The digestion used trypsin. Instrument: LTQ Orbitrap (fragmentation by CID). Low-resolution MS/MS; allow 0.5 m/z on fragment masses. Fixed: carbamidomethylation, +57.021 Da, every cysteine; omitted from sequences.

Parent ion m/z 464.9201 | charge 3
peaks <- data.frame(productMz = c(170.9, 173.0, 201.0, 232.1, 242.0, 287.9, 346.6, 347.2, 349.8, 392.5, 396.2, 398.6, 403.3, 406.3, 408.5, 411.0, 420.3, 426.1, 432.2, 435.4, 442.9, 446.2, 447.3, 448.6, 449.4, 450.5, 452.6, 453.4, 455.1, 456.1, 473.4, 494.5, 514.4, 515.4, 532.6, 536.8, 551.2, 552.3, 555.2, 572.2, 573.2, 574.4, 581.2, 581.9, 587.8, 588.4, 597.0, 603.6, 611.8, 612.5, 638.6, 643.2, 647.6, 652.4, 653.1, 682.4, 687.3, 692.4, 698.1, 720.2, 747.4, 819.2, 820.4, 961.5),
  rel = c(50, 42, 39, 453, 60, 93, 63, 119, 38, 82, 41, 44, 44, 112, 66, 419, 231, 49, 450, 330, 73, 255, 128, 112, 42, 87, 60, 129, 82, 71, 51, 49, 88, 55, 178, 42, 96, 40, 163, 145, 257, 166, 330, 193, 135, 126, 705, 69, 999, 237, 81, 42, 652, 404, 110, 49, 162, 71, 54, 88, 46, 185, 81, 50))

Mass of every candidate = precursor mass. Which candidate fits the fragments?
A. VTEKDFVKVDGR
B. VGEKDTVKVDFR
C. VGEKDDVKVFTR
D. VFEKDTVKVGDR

Option A.

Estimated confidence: 0.99
Ions assigned:
b2: 201.0
y2: 232.1
y3: 347.2
y7²⁺: 411.0
y11³⁺: 432.2
y4: 446.2
y9²⁺: 532.6
b5-H2O: 555.2
b5: 573.2
b10²⁺: 581.2
y10²⁺: 597.0
y11-H2O²⁺: 638.6
y11²⁺: 647.6
b6: 720.2
y7: 820.4